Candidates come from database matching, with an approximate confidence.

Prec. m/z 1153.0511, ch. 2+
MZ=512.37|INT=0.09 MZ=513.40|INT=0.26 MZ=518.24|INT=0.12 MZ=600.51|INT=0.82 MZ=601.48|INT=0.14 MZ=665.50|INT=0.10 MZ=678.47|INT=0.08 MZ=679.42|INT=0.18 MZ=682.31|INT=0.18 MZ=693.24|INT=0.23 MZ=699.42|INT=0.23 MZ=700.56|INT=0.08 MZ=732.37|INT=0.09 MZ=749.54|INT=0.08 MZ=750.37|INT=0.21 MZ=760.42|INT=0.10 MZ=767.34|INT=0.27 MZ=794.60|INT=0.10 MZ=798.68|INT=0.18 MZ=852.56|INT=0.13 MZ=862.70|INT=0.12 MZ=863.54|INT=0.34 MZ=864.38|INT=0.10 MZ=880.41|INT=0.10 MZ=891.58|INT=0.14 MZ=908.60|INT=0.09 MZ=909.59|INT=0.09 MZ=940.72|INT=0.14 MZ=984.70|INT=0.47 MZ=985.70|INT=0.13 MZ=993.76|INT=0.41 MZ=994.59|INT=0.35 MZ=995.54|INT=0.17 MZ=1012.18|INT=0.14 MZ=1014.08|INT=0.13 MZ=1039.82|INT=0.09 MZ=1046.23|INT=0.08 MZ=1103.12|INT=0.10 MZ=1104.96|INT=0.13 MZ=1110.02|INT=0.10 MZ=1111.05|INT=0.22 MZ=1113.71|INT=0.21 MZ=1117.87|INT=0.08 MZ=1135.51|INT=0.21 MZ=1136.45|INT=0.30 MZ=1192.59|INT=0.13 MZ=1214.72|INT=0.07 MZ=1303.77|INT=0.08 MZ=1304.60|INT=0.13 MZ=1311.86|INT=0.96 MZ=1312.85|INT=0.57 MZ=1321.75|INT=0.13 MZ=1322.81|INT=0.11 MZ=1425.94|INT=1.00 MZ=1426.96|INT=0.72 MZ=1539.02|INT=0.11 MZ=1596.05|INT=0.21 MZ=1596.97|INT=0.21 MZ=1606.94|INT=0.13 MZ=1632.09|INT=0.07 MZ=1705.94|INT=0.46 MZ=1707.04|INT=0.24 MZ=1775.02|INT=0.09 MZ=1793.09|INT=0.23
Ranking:
* (cam)-MMGEGFGINPTEGEVVSPIAGR, medium
Peak annotations:
MZ=512.37|INT=0.09(?) MZ=513.40|INT=0.26(y5) MZ=518.24|INT=0.12(?) MZ=600.51|INT=0.82(y6) MZ=601.48|INT=0.14(y6 13C) MZ=665.50|INT=0.10(?) MZ=678.47|INT=0.08(?) MZ=679.42|INT=0.18(?) MZ=682.31|INT=0.18(?) MZ=693.24|INT=0.23(?) MZ=699.42|INT=0.23(y7) MZ=700.56|INT=0.08(y7 13C) MZ=732.37|INT=0.09(?) MZ=749.54|INT=0.08(?) MZ=750.37|INT=0.21(?) MZ=760.42|INT=0.10(?) MZ=767.34|INT=0.27(b7) MZ=794.60|INT=0.10(?) MZ=798.68|INT=0.18(y8) MZ=852.56|INT=0.13(a8) MZ=862.70|INT=0.12(?) MZ=863.54|INT=0.34(?) MZ=864.38|INT=0.10(?) MZ=880.41|INT=0.10(b8) MZ=891.58|INT=0.14(?) MZ=908.60|INT=0.09(?) MZ=909.59|INT=0.09(?) MZ=940.72|INT=0.14(?) MZ=984.70|INT=0.47(y10) MZ=985.70|INT=0.13(y10 13C) MZ=993.76|INT=0.41(y20^2+) MZ=994.59|INT=0.35(?) MZ=995.54|INT=0.17(?) MZ=1012.18|INT=0.14(?) MZ=1014.08|INT=0.13(?) MZ=1039.82|INT=0.09(?) MZ=1046.23|INT=0.08(?) MZ=1103.12|INT=0.10(?) MZ=1104.96|INT=0.13(?) MZ=1110.02|INT=0.10(?) MZ=1111.05|INT=0.22(?) MZ=1113.71|INT=0.21(y11) MZ=1117.87|INT=0.08(?) MZ=1135.51|INT=0.21(?) MZ=1136.45|INT=0.30(?) MZ=1192.59|INT=0.13(b11) MZ=1214.72|INT=0.07(y12) MZ=1303.77|INT=0.08(b12-H2O) MZ=1304.60|INT=0.13(b12-NH3) MZ=1311.86|INT=0.96(y13) MZ=1312.85|INT=0.57(y13 13C) MZ=1321.75|INT=0.13(b12) MZ=1322.81|INT=0.11(b12 13C) MZ=1425.94|INT=1.00(y14) MZ=1426.96|INT=0.72(y14 13C) MZ=1539.02|INT=0.11(y15) MZ=1596.05|INT=0.21(y16) MZ=1596.97|INT=0.21(y16 13C) MZ=1606.94|INT=0.13(b15) MZ=1632.09|INT=0.07(?) MZ=1705.94|INT=0.46(b16) MZ=1707.04|INT=0.24(b16 13C) MZ=1775.02|INT=0.09(b17-H2O) MZ=1793.09|INT=0.23(b17)

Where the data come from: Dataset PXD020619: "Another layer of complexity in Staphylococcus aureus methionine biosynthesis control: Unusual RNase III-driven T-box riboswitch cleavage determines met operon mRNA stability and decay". Sample species: Staphylococcus aureus subsp. aureus str. Newman. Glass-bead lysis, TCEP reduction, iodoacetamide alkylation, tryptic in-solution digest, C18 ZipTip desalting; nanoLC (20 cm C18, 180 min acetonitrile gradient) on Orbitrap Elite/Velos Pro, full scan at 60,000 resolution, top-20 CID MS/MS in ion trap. Experimental condition: strain: Newman; material: cells; medium: chemically defined medium without methionine; treatment: methionine addition after methionine deprivation; dose: 10 mM methionine. Proteins were digested with trypsin. Fragments were measured at unit resolution, so match them within 0.5 m/z.